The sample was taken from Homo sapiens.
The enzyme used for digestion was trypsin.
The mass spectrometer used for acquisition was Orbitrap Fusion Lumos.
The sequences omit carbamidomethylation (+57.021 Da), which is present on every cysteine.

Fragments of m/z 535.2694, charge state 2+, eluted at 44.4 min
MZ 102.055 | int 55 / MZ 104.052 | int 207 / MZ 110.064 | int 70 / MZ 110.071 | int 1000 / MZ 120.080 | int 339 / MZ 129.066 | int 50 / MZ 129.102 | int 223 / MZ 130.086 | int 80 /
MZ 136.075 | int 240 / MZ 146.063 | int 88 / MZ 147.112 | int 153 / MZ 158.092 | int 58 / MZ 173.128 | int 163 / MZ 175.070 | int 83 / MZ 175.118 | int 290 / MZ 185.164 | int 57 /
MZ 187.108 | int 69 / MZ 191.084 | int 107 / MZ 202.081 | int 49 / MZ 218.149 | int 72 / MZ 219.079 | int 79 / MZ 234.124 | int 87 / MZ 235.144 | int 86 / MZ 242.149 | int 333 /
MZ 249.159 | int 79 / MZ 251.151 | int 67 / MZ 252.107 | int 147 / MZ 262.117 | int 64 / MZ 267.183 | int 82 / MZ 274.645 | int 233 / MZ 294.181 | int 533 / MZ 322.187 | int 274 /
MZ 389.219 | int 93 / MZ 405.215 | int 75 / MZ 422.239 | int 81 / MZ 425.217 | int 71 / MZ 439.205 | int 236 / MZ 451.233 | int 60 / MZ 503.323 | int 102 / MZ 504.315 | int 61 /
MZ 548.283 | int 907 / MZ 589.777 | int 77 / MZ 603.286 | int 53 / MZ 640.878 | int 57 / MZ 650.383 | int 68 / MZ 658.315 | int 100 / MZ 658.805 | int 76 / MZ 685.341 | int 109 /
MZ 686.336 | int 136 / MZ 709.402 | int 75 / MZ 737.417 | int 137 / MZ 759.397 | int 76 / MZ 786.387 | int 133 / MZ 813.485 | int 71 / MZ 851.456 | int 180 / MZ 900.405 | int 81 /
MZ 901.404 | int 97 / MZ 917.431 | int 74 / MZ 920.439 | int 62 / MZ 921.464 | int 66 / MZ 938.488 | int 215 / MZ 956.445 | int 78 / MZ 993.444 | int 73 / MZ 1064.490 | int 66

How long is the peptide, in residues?
It has 10 residues.

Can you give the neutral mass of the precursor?
First m/z − 1.00728, then × 2: 1068.524 Da.

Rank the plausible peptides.
1) MSNSFTAIAK (0.99)

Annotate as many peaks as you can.
104.052 Imm-M
120.080 Imm-F
129.102 y1-H2O
130.086 y1-NH3
147.112 y1
191.084 a2
218.149 y2
219.079 b2
503.323 y5
650.383 y6
737.417 y7
851.456 y8
921.464 y9-NH3
938.488 y9
Likely also present: SSIHNFMTHPEFR [z=3] - b2 175.070, y1 175.118, y2 322.187, b4 425.217, y4 548.283, y5 685.341, y6 786.387, y7 917.431, y8 1064.490